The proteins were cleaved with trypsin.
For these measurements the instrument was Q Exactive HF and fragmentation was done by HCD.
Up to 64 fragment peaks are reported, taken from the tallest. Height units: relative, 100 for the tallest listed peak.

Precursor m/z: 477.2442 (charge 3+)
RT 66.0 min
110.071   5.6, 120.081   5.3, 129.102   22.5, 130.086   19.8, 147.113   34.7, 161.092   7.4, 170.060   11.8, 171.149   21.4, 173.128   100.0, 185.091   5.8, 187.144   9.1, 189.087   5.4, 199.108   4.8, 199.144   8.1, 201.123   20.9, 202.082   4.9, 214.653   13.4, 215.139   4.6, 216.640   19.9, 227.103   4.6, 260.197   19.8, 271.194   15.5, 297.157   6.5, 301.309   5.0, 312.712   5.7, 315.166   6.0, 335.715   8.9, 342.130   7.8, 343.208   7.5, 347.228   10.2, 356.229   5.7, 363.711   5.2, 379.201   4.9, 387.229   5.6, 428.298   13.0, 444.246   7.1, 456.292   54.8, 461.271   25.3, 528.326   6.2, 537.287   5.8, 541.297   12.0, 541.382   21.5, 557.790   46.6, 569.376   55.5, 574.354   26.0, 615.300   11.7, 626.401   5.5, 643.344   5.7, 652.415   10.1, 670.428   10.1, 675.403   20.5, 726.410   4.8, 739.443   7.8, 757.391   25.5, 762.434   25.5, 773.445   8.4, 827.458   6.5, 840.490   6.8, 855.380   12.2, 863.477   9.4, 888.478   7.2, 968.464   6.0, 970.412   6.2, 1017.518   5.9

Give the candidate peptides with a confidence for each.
{"SLDPEDIRDELK": 0.99}

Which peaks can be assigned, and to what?
a2+ = 173.128, y9++ = 557.790, y1+ = 147.113, y1-H2O+ = 129.102, b2+ = 201.123, y1-NH3+ = 130.086, y2+ = 260.197, y10++ = 615.300, y6+ = 773.445, internal DPE = 342.130, y7+ = 888.478, y8+ = 1017.518, y5-NH3+ = 643.344, y6++ = 387.229

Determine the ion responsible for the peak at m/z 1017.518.
The ion y8+ gives the peak at m/z 1017.518; it corresponds to the last 8 residues (EDIRDELK), charge 1+.

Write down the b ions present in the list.
b2.

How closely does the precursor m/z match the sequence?
We calculate m/z 477.2438, so the error is +0.8 ppm.